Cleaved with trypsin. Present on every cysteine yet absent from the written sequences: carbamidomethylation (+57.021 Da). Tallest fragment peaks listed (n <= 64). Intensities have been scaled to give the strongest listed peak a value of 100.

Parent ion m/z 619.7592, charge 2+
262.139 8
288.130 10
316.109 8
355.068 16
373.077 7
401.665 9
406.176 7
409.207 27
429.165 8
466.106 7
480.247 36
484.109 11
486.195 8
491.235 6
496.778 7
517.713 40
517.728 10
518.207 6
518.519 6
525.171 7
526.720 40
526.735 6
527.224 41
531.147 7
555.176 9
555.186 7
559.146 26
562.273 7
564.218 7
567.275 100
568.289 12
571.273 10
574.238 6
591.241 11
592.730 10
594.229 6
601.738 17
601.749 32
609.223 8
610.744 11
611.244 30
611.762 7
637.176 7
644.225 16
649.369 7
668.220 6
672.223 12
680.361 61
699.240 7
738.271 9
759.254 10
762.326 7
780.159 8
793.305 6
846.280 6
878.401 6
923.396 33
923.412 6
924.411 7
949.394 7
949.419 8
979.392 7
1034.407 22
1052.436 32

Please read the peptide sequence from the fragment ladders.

With a charge of 2+, the precursor at m/z 619.7592 amounts to 1237.504 Da as a neutral molecule.

From a start of water plus a proton (19.018), the y ions read from the C-terminal end:
y2 262.139: +243.121 = a gap consistent with D + K, or R + S
y3 409.207: +147.068 = F
y4 480.247: +71.040 = A
y5 567.275: +87.028 = S
y6 680.361: +113.086 = L/I
y7 923.396: +243.035 = Y(+79.97)
y8 1052.436: +129.040 = E
From the last y ion to the intact peptide (MH+): 186.08 = a gap consistent with W, or A + D, or E + G

b series from the N-terminal end, starting value H+ (1.007):
b(n) 316.109: +315.102 = unidentified residues
b(n) 559.146: +243.037 = Y(+79.97)
b(n) 672.223: +113.077 = L/I
b(n) 759.254: +87.031 = S

Combined: [gap 186.08]EY[Phospho]LSAF[gap 243.121]. These steps give only the mass of each gap. L is written for L/I.

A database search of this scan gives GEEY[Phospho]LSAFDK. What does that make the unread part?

- GE: calculated 186.064, observed 186.08
- DK: calculated 243.122, observed 243.121
Its calculated mass is 1237.490 Da, and the precursor gives 1237.504.

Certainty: fairly confident
Peak identities: y2 (262.139), y3 (409.207), y4 (480.247), y5 (567.275), y6 (680.361), y7 (923.396), y8 (1052.436), y8++ (526.720), y9++ (591.241), b3 (316.109), b4 (559.146), b5 (672.223), b6 (759.254), y8-H2O (1034.407), y8-H2O++ (517.713), y8-NH3++ (518.207), a4 (531.147), precursor-H2O++ (610.744), precursor-NH3++ (611.244), int EY[Phospho]-H2O (355.068), int EY[Phospho] (373.077), y8++ isotope (527.224)